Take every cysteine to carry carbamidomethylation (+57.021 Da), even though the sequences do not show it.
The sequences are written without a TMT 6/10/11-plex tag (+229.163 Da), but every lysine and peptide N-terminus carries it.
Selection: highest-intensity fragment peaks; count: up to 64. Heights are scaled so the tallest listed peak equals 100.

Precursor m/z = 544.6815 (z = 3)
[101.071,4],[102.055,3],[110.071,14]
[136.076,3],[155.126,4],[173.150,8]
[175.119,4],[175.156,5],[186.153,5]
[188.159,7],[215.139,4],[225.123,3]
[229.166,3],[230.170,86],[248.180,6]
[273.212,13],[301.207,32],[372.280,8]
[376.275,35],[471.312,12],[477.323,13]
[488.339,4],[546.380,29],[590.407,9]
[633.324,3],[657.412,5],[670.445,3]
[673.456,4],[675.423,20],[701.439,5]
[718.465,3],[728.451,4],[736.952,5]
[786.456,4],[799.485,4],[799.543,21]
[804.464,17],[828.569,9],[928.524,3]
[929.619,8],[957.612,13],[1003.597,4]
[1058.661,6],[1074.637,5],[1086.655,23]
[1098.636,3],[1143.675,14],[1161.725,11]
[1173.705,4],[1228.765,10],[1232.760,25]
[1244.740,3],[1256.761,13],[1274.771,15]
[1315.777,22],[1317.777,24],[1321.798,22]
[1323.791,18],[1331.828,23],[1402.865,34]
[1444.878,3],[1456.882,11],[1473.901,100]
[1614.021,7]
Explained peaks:
| m/z | ion |
|---|---|
| 102.055 | immonium E |
| 230.170 | cleaved tag |
| 273.212 | a1 |
| 301.207 | b1 |
| 372.280 | a2 |
| 376.275 | y1 |
| 471.312 | b3 |
| 546.380 | y3 |
| 657.412 | y4-H2O |
| 675.423 | y4 |
| 786.456 | y5-H2O |
| 804.464 | y5 |
| 828.569 | b4 |
| 929.619 | a5 |
| 957.612 | b5 |
| 1058.661 | a6 |
| 1086.655 | b6 |
| 1143.675 | b7 |
| 1161.725 | y6 |
| 1228.765 | a8 |
| 1232.760 | y7 |
| 1256.761 | b8 |
| 1331.828 | y8 |
Peptide: AVAKEEGLK (99%)
Formula: C65[13C]12H133N14[15N]3O20 | Mass error: +0.0 ppm | Matched intensity: 50% | Backbone bonds with an ion: 8 of 8 | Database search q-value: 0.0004 | Neutral mass: 1631.023 Da

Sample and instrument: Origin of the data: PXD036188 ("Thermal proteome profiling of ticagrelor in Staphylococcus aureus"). The biological source of the sample is Staphylococcus aureus. Sample details: tmt mix: ticagrelor doses and temperatures (2D thermal proteome profiling). Digestion of the proteins employed trypsin. Spectrometer: Q Exactive.